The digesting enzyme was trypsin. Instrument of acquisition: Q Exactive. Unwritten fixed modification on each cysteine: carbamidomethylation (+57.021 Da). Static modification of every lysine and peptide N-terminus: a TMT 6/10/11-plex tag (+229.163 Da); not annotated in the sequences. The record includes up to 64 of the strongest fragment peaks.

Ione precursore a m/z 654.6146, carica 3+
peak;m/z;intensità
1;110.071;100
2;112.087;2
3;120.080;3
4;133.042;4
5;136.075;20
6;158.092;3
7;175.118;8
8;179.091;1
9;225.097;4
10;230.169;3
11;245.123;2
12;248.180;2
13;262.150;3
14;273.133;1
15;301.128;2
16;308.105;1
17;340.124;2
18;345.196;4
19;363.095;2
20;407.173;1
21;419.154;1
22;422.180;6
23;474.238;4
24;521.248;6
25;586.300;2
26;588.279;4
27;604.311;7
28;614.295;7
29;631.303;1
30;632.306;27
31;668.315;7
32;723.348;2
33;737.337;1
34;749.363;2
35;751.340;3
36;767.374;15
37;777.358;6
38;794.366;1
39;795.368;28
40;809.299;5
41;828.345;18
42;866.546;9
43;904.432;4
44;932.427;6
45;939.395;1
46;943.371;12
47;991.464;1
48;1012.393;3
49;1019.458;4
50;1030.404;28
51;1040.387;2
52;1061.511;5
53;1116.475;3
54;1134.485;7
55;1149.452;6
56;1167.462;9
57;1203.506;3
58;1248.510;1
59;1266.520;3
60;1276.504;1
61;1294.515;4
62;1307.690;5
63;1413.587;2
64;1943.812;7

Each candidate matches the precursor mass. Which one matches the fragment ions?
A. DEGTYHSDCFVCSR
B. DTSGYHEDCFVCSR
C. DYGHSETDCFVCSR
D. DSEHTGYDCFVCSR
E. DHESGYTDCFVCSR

Candidate A. Count of matched b and y ions: 17 for A, 11 for B, 11 for C, 11 for D and 11 for E.

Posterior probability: 99%
Ion assignments: 175.118: y1, 262.150: y2, 422.180: y3, 521.248: y4, 668.315: y5, 828.345: y6, 943.371: y7, 1030.404: y8, 1167.462: y9, 345.196: b1, 474.238: b2, 632.306: b4, 795.368: b5, 932.427: b6, 1019.458: b7, 1134.485: b8, 1294.515: b9, 158.092: y1-NH3, 245.123: y2-NH3, 1012.393: y8-H2O, 1149.452: y9-H2O, 614.295: b4-H2O, 777.358: b5-H2O, 1116.475: b8-H2O, 1276.504: b9-H2O, 604.311: a4, 767.374: a5, 904.432: a6, 991.464: a7, 1266.520: a9, 225.097: int. HS, 273.133: int. YH-CO, 301.128: int. YH, 308.105: int. CF, 340.124: int. HSD, 363.095: int. SDC, 407.173: int. CFV, 110.071: imm. H, 112.087: imm. R-NH3, 120.080: imm. F, 133.042: imm. C(cam), 136.075: imm. Y, 230.169: tag ion